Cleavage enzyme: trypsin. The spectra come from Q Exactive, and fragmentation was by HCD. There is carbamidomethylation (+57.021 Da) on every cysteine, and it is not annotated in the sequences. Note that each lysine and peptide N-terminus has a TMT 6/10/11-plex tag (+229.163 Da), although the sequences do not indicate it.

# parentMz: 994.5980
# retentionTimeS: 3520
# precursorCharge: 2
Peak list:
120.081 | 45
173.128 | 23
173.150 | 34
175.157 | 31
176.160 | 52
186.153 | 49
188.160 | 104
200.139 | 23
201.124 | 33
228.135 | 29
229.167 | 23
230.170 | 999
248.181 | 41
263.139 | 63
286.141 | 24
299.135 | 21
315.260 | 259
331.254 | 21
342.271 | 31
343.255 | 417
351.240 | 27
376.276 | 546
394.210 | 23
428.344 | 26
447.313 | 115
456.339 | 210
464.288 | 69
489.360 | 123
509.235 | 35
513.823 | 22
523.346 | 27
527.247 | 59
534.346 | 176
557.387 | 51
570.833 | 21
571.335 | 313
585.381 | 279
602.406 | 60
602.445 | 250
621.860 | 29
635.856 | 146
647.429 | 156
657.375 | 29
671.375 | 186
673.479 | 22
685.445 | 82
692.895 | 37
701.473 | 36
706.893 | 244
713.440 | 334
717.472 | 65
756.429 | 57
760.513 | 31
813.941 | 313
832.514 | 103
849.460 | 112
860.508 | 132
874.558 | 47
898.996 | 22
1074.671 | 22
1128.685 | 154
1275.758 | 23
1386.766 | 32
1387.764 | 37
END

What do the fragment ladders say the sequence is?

The precursor sits at m/z 994.5980 with charge 2+, so the neutral mass is 1987.181 Da.

y ladder as read from the C-terminus, with water plus a proton (19.018) as the base:
y1 376.276: +357.258 = K(+229.16)
y2 489.360: +113.084 = L/I
y3 602.445: +113.085 = L/I
y4 717.472: +115.027 = D
y? 1128.685: +411.213 = a gap, not read here
y? 1275.758: +147.073 = F
MH+ exceeds the last y ion by 712.43, corresponding to a gap, not read here

b ladder from the N-terminus, baseline proton = 1.007:
b1 343.255: +342.248 = L/I with the terminal +229.16
b2 456.339: +113.084 = L/I
b3 585.381: +129.042 = E
b4 713.440: +128.059 = Q
b5 860.508: +147.068 = F

Sequence with mass gaps: LLEQF{411.213}DLLK. L = Leu or Ile.

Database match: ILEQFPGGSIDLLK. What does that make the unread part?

PGGSI accounts for the 411.213 gap (calc. 411.212).
Total: 1987.176 Da calculated, 1987.181 Da from the precursor.

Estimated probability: 0.99
Assignments:
mz,ion
376.276,y1 +K
489.360,y2 +L
602.445,y3 +L
717.472,y4 +D
1128.685,y9
1275.758,y10 +F
343.255,b1 +I
456.339,b2 +L
585.381,b3 +E
713.440,b4 +Q
860.508,b5 +F
315.260,a1
428.344,a2
557.387,a3
685.445,a4
832.514,a5
173.128,int. SI-CO
201.124,int. SI
299.135,int. PGGS
527.247,int. PGGSID
120.081,immonium F
230.170,cleaved tag